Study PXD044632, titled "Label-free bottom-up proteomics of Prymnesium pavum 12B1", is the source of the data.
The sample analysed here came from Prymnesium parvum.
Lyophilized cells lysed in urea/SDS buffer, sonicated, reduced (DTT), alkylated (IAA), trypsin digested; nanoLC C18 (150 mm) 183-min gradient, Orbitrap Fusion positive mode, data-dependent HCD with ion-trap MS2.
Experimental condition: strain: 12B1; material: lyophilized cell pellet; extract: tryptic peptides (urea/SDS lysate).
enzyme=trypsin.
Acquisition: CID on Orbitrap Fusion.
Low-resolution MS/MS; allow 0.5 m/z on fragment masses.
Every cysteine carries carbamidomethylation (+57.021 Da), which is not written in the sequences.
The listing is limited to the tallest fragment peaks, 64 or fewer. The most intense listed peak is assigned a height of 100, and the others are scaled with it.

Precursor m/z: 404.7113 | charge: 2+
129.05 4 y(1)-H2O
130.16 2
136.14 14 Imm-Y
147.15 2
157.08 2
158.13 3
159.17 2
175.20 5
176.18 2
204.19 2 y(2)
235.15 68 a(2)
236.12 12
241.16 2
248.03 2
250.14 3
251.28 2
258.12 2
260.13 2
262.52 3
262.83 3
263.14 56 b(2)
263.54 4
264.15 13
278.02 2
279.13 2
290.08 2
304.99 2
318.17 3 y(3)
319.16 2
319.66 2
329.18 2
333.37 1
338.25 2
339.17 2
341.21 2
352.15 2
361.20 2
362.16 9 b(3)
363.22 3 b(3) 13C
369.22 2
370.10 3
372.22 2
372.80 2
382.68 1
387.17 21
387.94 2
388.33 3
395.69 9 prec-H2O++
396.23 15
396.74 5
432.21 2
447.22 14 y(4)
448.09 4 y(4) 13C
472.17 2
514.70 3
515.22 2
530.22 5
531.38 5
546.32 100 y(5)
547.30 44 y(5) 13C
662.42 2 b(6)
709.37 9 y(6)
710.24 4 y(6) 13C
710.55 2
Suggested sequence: VYVENGK
Certainty: high
Other possibilities: nothing close
Modifications: none
Calculated mass: 807.4127 Da
Precursor error: -5.7 ppm
Cleavages seen: 6 of 6
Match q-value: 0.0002
Observed mass: 807.408 Da